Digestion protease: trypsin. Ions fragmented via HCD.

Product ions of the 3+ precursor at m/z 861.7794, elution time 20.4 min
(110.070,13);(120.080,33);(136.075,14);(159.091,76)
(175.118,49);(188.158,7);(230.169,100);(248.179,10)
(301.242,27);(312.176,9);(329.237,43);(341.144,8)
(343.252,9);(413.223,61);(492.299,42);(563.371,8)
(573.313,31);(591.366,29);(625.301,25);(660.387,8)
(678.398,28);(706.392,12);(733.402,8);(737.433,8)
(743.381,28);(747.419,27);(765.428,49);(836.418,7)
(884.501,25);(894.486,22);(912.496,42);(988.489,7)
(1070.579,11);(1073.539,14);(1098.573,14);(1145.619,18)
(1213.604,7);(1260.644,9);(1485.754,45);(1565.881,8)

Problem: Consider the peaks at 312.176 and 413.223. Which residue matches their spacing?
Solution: Gap 101.047: threonine (T), residue mass 101.048.

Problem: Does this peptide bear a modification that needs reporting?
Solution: Reportable modification: yes; a TMT 6/10/11-plex tag on the N-terminus and a TMT 6/10/11-plex tag on K12.

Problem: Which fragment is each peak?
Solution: 110.070 immonium H, 120.080 immonium F, 136.075 immonium Y, 159.091 immonium W, 175.118 y1, 230.169 intact tag, 301.242 a1, 312.176 y2, 329.237 b1, 341.144 int(PQD), 413.223 y3, 492.299 b2, 563.371 a3, 573.313 y7++, 591.366 b3, 625.301 y5, 660.387 b4-H2O, 678.398 b4, 733.402 int(DYK[TMT6plex]P), 737.433 a5, 743.381 y10++, 747.419 b5-H2O, 765.428 b5, 836.418 y11++, 884.501 a6, 894.486 b6-H2O, 912.496 b6, 1070.579 a7, 1098.573 b7, 1145.619 y7, 1260.644 y8, 1485.754 y10

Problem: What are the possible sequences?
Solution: [TMT6plex]-VYVSSFWPQDYK[TMT6plex]PDTHR - 0.99

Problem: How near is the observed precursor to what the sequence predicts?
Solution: The m/z calculates to 861.7847, so the error is -6.2 ppm.